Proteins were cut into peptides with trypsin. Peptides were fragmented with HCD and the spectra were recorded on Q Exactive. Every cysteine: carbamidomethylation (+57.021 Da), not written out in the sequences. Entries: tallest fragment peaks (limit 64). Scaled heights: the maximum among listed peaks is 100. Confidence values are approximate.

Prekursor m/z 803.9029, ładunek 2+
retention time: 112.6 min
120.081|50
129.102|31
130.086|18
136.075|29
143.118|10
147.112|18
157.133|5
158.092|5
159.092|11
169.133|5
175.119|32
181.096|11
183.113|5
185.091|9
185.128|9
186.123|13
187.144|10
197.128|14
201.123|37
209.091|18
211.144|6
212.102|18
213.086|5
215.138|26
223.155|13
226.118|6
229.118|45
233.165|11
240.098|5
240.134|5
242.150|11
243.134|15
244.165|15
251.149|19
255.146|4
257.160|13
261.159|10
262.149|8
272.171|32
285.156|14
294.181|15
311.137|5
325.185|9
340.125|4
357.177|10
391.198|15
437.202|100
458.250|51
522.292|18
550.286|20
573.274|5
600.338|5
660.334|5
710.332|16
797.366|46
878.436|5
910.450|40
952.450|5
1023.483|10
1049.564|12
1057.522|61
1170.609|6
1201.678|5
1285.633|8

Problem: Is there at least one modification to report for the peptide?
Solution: Yes; cyclisation to pyroglutamate on the N-terminus.

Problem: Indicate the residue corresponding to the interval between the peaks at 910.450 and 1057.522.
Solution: Observed 147.072, residue mass 147.068, matched to phenylalanine (F).

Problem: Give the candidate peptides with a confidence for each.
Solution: [Gln->pyro-Glu]-QPIDIFLSHDWPR
Confidence: almost certain, 99%
Alternative assignments: none

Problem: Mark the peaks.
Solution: immonium F at 120.081 | y1-NH3 at 158.092 | immonium W at 159.092 | y1 at 175.119 | a2 at 181.096 | internal LS-H2O at 183.113 | internal LS at 201.123 | b2 at 209.091 | internal PI at 211.144 | internal ID at 229.118 | internal IF-CO at 233.165 | y2-NH3 at 255.146 | internal IF at 261.159 | y2 at 272.171 | a3 at 294.181 | internal SHD at 340.125 | b4 at 437.202 | y3 at 458.250 | a5 at 522.292 | b5 at 550.286 | y4 at 573.274 | y5 at 710.332 | y6 at 797.366 | y7 at 910.450 | y8 at 1057.522 | y9 at 1170.609 | y10 at 1285.633